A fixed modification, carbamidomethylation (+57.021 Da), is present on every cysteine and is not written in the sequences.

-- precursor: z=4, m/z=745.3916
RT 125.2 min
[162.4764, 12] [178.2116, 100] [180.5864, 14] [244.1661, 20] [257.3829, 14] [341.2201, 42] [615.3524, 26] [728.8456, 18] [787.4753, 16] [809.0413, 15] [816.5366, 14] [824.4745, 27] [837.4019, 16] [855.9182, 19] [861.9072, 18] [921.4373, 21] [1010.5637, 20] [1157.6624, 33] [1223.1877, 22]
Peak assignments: y2 (244.1661); y3 (341.2201); y7 (824.4745); b17(2+) (861.9072); y10 (1157.6624)
ID: LGPGLVDAAQARPSDNCVFSVELQLPPK (prob. 60%) or none of these (prob. 40%)
Precursor neutral mass: 2977.537 Da

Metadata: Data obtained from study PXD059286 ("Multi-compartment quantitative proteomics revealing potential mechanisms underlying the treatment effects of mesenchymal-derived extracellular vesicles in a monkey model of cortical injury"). Sampled organism(s): Macaca mulatta. Conditions of this sample: material: depleted plasma; health: cortical injury of primary motor cortex; time: 14 days after injury (before second infusion). Enzymatic digestion was performed using trypsin. Instrument and fragmentation method: Orbitrap Fusion Lumos, HCD.